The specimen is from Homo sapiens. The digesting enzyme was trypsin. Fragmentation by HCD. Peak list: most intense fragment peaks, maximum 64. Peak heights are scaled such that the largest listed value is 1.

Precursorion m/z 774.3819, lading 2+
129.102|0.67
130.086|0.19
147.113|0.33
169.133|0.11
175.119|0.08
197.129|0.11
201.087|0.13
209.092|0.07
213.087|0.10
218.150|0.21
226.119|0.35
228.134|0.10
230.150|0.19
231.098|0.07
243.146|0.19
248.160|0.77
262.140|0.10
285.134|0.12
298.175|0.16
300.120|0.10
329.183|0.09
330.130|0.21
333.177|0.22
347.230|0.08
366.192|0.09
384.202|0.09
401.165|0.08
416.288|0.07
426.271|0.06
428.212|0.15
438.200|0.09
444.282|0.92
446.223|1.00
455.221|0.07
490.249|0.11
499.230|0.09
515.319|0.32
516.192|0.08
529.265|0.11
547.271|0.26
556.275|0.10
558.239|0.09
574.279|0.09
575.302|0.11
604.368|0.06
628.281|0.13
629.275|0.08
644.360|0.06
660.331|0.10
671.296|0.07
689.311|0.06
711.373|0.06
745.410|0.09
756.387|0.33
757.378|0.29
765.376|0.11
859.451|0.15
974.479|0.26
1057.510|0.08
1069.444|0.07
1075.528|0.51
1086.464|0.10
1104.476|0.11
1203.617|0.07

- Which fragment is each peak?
  y4 444.282, y2 248.160, y1-H2O 129.102, y10 1075.528, y1 147.113, y5 515.319, y9 974.479, int(NK) 243.146, y1-NH3 130.086, y2-H2O 230.150, int(PVT) 298.175, y8 859.451, int(EA) 201.087, int(PV-CO) 169.133, b10 1104.476, int(PV) 197.129, precursor-H2O²⁺ 765.376, y10-H2O²⁺ 529.265, b5-H2O 556.275, b10-H2O 1086.464, b2-H2O 213.087, b5 574.279, y7 745.410, y3 347.230, y10-H2O 1057.510, b6-H2O 671.296, b2 231.098, b4-H2O 455.221, y11 1203.617, y6 644.360, y4-H2O 426.271, b6 689.311

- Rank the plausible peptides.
  ETNKTDNTEAPVTK (99%)

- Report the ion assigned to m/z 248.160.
  m/z 248.160 is labelled y2, which refers to the last 2 residues (TK), charge 1+.